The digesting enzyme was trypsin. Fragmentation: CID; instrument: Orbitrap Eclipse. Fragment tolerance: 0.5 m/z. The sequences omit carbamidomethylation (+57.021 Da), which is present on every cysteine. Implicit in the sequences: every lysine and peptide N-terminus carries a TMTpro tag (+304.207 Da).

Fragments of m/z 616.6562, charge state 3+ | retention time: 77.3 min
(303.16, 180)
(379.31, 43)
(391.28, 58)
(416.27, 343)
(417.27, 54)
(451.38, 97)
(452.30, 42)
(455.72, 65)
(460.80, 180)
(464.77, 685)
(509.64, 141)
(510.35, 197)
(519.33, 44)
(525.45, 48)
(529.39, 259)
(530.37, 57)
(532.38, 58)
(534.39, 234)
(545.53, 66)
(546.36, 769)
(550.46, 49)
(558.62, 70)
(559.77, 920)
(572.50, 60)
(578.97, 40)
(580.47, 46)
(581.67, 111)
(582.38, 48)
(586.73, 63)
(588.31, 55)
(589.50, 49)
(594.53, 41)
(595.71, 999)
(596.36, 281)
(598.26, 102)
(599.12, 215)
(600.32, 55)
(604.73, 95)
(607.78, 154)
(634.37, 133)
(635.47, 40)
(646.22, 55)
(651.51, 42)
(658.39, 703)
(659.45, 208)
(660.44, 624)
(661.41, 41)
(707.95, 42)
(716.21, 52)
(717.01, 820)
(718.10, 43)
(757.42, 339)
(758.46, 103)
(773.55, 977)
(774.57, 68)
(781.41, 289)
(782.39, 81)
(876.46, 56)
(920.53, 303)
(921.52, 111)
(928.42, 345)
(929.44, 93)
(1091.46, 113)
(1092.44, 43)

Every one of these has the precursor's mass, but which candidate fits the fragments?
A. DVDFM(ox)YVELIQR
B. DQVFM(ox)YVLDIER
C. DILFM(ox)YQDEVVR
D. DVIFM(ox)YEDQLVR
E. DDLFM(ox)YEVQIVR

A

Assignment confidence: very strong
Annotation:
ion	m/z
b(7)(2+)	595.71
b(10)(2+)	773.55
b(9)(2+)	717.01
b(6)(2+)	546.36
y(5)	658.39
b(5)(2+)	464.77
b(8)(2+)	660.44
b(5)	928.42
y(3)	416.27
y(6)	757.42
y(7)	920.53
b(4)	781.41
y(4)	529.39
y(8)(2+)	534.39
y(5) M+1	659.45
y(2)	303.16
y(7)(2+)	460.80
y(9)(2+)	607.78
b(3)	634.37
b(6)	1091.46
y(7) M+1	921.52
y(6) M+1	758.46
b(5) M+1	929.44
b(4) M+1	782.39
y(4) M+1	530.37
y(3) M+1	417.27
b(2)	519.33
y(6)(2+)	379.31
b(6) M+1	1092.44
b(9)-H2O(2+)	707.95
b(3) M+1	635.47